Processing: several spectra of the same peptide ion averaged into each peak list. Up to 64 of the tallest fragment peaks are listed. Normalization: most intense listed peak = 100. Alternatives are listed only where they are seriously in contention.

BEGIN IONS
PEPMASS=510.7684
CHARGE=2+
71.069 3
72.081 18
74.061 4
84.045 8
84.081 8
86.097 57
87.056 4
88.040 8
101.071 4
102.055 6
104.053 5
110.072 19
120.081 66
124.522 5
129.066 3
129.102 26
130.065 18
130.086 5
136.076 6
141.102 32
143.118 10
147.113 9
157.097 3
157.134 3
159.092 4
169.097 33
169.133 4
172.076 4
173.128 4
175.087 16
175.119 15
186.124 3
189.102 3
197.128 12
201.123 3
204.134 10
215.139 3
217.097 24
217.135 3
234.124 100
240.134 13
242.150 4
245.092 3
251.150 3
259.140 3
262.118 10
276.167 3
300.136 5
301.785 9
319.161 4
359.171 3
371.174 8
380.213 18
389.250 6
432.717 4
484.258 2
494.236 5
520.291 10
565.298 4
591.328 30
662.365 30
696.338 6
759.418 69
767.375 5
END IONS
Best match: NFPAAMITR
Probability: 99%
Calculated mass: 1019.5222 Da
Taxon: Escherichia coli
Fragment annotation:
234.124	a(2)
759.418	y(7)
120.081	immonium F
86.097	immonium L/I
169.097	int. PA
141.102	int. PA-CO
662.365	y(6)
591.328	y(5)
380.213	y(7)^2
175.119	y(1)
240.134	int. PAA
197.128	int. IT-H2O
520.291	y(4)
262.118	b(2)
371.174	int. PAAM
389.250	y(3)
104.053	immonium M
87.056	a(1)
74.061	immonium T
215.139	int. IT
276.167	y(2)
245.092	b(2)-NH3
259.140	y(2)-NH3
359.171	b(3)
484.258	int. PAAMI

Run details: Biological source: Escherichia coli. Precursor fragmentation: HCD.